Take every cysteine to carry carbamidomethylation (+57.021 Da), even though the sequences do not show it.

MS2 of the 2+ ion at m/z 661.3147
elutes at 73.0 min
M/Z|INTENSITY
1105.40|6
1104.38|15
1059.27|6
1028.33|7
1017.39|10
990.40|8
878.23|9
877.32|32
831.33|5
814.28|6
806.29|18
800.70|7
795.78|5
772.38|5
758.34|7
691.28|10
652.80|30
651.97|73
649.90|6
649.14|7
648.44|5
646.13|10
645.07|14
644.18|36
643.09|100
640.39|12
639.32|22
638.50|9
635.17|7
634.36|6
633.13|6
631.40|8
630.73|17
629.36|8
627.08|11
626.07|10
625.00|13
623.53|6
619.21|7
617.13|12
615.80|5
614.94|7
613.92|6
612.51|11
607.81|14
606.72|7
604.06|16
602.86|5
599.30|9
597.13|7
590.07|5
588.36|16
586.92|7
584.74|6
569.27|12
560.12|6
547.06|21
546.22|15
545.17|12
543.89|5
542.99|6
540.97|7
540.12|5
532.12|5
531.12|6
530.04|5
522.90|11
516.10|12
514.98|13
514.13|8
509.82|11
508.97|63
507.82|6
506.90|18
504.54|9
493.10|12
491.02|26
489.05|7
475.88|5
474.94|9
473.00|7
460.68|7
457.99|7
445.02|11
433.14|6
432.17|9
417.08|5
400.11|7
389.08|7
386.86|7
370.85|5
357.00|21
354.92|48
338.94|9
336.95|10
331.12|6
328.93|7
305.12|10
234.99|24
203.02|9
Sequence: GCNLADSLWSAK
Reliability: very high
Other possibilities: -
Calculated monoisotopic mass: 1320.6132 Da; Explained intensity: 20%; Cleavages seen: 6 of 11; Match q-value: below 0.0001; Protein match: Homocysteine S-methyltransferase (mmuM, Q47690); Location: 31-42; Organism: Escherichia coli; Precursor neutral mass: 1320.615 Da
Assigned peaks: 651.97 p-18^2, 877.32 y8, 491.02 y4, 806.29 y7, 1104.38 b10 or y10, 516.10 b5, 445.02 b4, 305.12 y3, 1017.39 b9, 691.28 y6, 878.23 y8 iso1, 990.40 y9, 814.28 b8-17, 417.08 a4, 831.33 b8

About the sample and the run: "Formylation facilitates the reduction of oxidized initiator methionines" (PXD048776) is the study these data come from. Sample organism: Escherichia coli. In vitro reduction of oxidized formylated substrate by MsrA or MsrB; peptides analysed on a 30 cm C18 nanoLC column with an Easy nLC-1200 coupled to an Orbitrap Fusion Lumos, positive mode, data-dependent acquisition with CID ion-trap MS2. Sample details: method: C18 nanoLC, Orbitrap Fusion Lumos, positive mode, DDA CID. Protein digestion was performed with trypsin. Precursors were fragmented using CID. Fragment m/z values are accurate only to about 0.5.